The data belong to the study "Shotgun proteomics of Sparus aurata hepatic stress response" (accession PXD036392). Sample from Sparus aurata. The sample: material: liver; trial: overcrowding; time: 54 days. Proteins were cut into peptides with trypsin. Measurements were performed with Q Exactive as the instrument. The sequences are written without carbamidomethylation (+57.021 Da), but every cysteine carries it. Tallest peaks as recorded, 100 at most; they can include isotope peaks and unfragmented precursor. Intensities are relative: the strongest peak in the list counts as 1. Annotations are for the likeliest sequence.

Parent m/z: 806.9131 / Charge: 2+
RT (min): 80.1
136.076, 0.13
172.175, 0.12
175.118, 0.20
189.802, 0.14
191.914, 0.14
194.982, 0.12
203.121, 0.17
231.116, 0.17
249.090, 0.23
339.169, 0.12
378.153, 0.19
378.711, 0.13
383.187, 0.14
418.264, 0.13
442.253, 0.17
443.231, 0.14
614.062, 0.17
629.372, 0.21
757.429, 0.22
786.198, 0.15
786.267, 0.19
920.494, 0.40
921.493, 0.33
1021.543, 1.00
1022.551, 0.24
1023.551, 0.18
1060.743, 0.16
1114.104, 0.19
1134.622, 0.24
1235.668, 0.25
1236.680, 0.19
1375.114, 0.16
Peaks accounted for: [(136.08, "Imm-Y"), (175.12, "y1"), (203.12, "a2"), (231.12, "b2"), (249.09, "int. M(ox)T"), (378.15, "b3"), (629.37, "y6"), (757.43, "y7"), (920.49, "y8"), (921.49, "y8 iso1"), (1021.54, "y9"), (1022.55, "y9 iso1"), (1023.55, "y9 iso2"), (1134.62, "y10"), (1235.67, "y11"), (1236.68, "y11 iso1")]
Candidate peptides:
1) MVM(ox)TLTYQGVQAVR | near certain
Modified residues: oxidation on M3; Calculated mass: 1611.8113 Da; Bond coverage: 8 of 13